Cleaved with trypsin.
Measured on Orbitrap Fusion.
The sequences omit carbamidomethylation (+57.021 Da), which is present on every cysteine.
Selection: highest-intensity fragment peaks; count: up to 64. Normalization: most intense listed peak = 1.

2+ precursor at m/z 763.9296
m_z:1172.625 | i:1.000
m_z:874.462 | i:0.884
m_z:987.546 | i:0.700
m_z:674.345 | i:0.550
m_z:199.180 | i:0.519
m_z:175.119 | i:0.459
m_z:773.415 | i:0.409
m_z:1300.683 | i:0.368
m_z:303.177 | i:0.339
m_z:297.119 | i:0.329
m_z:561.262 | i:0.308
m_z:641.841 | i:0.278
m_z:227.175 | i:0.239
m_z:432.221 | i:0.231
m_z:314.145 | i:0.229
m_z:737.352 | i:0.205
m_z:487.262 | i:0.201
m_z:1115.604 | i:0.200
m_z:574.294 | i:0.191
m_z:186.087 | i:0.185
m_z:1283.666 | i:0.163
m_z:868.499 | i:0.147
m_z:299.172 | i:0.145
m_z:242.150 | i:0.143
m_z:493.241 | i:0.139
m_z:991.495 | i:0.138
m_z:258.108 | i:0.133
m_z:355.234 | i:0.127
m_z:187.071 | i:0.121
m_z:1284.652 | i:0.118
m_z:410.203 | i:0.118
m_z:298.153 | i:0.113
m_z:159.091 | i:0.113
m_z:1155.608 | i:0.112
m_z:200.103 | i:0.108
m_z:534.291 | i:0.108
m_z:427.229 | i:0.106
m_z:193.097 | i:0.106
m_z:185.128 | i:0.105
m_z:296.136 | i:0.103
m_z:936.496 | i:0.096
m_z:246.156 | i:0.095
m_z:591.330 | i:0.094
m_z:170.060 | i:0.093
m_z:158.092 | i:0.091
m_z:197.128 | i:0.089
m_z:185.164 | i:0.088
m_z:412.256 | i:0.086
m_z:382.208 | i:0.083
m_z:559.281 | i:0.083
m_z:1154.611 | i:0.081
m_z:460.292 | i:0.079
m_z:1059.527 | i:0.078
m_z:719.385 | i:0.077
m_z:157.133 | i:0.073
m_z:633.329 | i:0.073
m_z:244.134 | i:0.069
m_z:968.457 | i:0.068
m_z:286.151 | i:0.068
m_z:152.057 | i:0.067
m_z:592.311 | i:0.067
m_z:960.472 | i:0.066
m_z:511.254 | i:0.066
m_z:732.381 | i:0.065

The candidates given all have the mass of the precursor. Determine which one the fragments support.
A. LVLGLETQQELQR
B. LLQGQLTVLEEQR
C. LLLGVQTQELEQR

LLQGQLTVLEEQR, listed as B. Number of matched b and y ions: 2 for A, 14 for B and 6 for C.

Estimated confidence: confident, 99%
Assignments: 175.119 [y1], 303.177 [y2], 432.221 [y3], 561.262 [y4], 674.345 [y5], 773.415 [y6], 874.462 [y7], 987.546 [y8], 1115.604 [y9], 1172.625 [y10], 1300.683 [y11], 227.175 [b2], 355.234 [b3], 412.256 [b4], 158.092 [y1-NH3], 286.151 [y2-NH3], 1154.611 [y10-H2O], 1155.608 [y10-NH3], 1283.666 [y11-NH3], 641.841 [y11-H2O 2+], 199.180 [a2], 186.087 [int(QG)], 242.150 [int(LQ)], 258.108 [int(EQ)], 299.172 [int(LQG)], 314.145 [int(QGQ)], 427.229 [int(LQGQ)]